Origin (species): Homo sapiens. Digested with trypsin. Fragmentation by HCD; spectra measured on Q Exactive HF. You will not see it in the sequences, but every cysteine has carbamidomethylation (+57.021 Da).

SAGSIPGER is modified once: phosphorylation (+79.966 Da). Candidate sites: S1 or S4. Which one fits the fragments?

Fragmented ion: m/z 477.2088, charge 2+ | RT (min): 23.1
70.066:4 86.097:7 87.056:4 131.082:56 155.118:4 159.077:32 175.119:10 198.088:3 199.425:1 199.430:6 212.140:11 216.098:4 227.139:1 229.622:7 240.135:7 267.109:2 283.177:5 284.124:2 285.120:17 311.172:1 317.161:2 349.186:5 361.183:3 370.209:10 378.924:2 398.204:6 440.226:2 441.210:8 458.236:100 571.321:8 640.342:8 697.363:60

It is S4, and not S1, that fits b2 at 159.077 and b3 at 216.098. So it is S4: SAGS[Phospho]IPGER.

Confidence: 99%
What each peak is:
458.236: y4
697.363: y7-H3PO4
131.082: a2
159.077: b2
285.120: b4-H3PO4
175.119: y1
571.321: y5
441.210: y4-NH3
640.342: y6-H3PO4
229.622: y4^2
86.097: immonium L/I
398.204: b5-H3PO4
349.186: y7-H3PO4^2
216.098: b3
70.066: immonium P
361.183: y3
198.088: b3-H2O
440.226: y4-H2O
284.124: int(PGE)